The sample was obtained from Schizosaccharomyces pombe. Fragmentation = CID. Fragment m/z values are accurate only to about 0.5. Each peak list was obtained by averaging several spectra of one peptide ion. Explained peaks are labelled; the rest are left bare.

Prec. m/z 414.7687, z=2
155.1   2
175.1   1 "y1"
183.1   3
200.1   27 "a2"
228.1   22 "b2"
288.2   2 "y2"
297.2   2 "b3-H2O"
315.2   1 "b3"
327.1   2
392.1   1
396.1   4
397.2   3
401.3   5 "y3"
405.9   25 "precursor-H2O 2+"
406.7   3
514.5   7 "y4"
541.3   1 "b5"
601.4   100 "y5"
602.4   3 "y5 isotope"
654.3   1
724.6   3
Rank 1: NISLLLR, probability 70%; or LNSLLLR, probability 30%
The fragments do not clearly separate these candidates.